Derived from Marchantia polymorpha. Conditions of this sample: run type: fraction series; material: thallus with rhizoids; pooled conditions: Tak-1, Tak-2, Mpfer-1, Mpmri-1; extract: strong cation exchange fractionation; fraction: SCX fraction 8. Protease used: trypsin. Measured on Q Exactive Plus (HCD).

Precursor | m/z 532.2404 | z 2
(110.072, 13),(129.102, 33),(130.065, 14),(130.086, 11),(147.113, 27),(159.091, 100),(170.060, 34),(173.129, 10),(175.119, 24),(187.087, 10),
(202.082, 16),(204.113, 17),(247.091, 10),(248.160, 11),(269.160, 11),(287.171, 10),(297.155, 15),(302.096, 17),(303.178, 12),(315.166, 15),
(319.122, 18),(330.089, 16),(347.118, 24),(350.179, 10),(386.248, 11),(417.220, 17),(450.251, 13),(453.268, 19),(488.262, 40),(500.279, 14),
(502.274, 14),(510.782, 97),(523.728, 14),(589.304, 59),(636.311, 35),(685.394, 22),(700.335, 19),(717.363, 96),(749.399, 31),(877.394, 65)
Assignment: WC[+57.0215]QTANGAR
Estimated confidence: 0.99
Calculated monoisotopic mass: 1062.4665 Da
Matched intensity: 48%
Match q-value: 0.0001
Precursor neutral mass: 1062.466 Da
Residues whose order the peaks leave open: G7-A8
Labelled peaks: immonium W 159.091, y1 175.119, y3 303.178, a2 319.122, b2 347.118, y7-H2O++ 350.179, y4 417.220, y5 488.262, precursor-NH3++ 523.728, y6 589.304, y7-NH3 700.335, y7 717.363, y8 877.394